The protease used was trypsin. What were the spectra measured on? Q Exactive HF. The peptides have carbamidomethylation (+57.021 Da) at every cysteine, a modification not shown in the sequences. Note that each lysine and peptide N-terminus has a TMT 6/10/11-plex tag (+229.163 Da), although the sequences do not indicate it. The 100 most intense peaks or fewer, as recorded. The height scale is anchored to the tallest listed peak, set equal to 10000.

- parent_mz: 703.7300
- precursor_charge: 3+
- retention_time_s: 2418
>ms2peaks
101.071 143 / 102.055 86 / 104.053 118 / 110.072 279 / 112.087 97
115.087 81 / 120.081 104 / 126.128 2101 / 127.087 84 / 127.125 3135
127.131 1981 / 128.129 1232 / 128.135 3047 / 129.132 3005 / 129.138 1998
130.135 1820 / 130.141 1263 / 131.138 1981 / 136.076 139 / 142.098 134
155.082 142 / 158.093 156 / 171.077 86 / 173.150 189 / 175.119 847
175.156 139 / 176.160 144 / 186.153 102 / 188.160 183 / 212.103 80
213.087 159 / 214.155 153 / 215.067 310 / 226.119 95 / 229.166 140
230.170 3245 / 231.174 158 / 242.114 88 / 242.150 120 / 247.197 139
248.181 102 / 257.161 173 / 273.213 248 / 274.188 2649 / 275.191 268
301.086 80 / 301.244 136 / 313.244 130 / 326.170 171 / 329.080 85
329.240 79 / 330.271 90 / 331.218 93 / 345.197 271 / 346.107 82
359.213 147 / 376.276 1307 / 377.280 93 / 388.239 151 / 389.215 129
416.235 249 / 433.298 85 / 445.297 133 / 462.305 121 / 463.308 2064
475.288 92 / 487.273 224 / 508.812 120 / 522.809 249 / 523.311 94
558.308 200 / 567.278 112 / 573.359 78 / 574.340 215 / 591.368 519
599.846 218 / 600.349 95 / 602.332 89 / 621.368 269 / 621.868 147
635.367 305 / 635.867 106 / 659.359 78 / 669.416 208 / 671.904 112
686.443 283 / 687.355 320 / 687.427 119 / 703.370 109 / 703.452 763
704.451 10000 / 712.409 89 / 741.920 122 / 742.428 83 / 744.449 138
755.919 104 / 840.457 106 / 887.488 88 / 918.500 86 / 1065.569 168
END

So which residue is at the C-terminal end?
R, arginine.

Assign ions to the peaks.
- y1, 175.119
- y2, 274.188
- y3, 389.215
- y8, 840.457
- y11, 1065.569
- b1, 345.197
- b2, 416.235
- b3, 487.273
- b4, 558.308
- b5, 687.355
- b6^2, 522.809
- b8^2, 599.846
- b9^2, 635.367
- b11^2, 712.409
- b12^2, 755.919
- b15^2, 918.500
- y1-17, 158.093
- y2-17, 257.161
- a2, 388.239
- a5, 659.359
- PGA internal, 226.119
- PGS internal, 242.114
- PLN(+0.98) internal, 326.170
- PGSPLN(+0.98) internal, 567.278
- immonium E, 102.055
- immonium R-17, 112.087
- whole tag, 230.170
- reporter, 126.128
- reporter, 127.125
- reporter, 127.131
- reporter, 128.129
- reporter, 128.135
- reporter, 129.132
- reporter, 129.138
- reporter, 130.135
- reporter, 130.141
- reporter, 131.138
- whole tag 13C, 231.174
- y2 13C, 275.191
- b6^2 13C, 523.311
- b8^2 13C, 600.349
- b9^2 13C, 635.867

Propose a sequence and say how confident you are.
  DAAAEKPGAPGSPLN(+0.98)VR, probability 0.99

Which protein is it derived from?
Myomesin-3 (Myom3, A2ABU4), residues 365 to 381.

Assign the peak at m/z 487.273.
That peak, m/z 487.273, is b3: the first 3 residues (DAA), charge 1+.

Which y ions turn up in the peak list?
y1, y2, y3, y8 and y11.

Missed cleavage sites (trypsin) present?
No.